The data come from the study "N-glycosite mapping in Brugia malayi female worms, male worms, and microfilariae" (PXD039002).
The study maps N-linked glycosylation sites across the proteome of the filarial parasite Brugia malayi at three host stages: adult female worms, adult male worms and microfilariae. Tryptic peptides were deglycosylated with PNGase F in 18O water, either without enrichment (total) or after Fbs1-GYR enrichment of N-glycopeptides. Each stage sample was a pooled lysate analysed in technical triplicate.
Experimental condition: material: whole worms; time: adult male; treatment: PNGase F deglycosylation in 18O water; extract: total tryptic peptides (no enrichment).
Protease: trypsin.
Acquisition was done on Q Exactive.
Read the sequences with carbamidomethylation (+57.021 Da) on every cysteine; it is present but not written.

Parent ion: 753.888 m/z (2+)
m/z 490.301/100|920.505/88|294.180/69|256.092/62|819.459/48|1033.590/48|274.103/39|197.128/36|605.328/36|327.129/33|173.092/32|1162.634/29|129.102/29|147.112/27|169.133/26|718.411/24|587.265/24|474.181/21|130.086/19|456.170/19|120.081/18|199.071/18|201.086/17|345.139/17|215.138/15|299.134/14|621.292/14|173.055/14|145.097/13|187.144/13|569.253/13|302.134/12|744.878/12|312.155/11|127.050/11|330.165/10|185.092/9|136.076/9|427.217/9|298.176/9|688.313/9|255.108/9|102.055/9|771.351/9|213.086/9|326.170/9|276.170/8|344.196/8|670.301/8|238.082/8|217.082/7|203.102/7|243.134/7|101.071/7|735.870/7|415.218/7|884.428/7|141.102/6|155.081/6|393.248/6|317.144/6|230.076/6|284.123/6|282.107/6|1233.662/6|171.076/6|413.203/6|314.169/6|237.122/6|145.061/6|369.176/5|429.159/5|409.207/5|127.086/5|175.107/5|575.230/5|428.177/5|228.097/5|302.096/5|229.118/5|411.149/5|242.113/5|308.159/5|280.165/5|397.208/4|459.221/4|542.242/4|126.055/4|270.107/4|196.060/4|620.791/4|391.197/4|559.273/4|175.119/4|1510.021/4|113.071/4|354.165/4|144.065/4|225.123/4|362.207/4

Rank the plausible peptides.
GDTAELTTIDPVFK
Probability: 99%

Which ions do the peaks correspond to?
[(147.11, "y1"), (294.18, "y2"), (393.25, "y3"), (490.30, "y4"), (605.33, "y5"), (718.41, "y6"), (819.46, "y7"), (920.51, "y8"), (1033.59, "y9"), (1162.63, "y10"), (1233.66, "y11"), (173.06, "b2"), (274.10, "b3"), (345.14, "b4"), (474.18, "b5"), (587.27, "b6"), (688.31, "b7"), (129.10, "y1-18"), (130.09, "y1-17"), (276.17, "y2-18"), (256.09, "b3-18"), (327.13, "b4-18"), (456.17, "b5-18"), (569.25, "b6-18"), (670.30, "b7-18"), (771.35, "b8-18"), (884.43, "b9-18"), (145.06, "a2"), (317.14, "a4"), (559.27, "a6"), (744.88, "p-18^2+"), (145.10, "internal-TA-28"), (155.08, "internal-TA-18"), (169.13, "internal-PV-28"), (173.09, "internal-TA"), (175.11, "internal-TT-28"), (185.09, "internal-DP-28"), (187.14, "internal-LT-28"), (197.13, "internal-PV"), (199.07, "internal-DT-18"), (201.09, "internal-AE"), (203.10, "internal-TT"), (213.09, "internal-DP"), (215.14, "internal-LT"), (217.08, "internal-DT"), (225.12, "internal-EL-18"), (229.12, "internal-ID"), (243.13, "internal-EL"), (284.12, "internal-TAE-18"), (302.13, "internal-TAE"), (312.16, "internal-DPV"), (314.17, "internal-AEL"), (326.17, "internal-IDP"), (330.17, "internal-TID"), (344.20, "internal-PVF"), (415.22, "internal-TAEL"), (427.22, "internal-TIDP"), (459.22, "internal-DPVF"), (102.06, "Imm-E"), (120.08, "Imm-F")]

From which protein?
Bm4711 (bma-ttr-45, A0A0J9XZR7), residues 86 to 99; the same sequence is also encoded elsewhere (other genes: 1).

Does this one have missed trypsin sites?
Zero missed sites.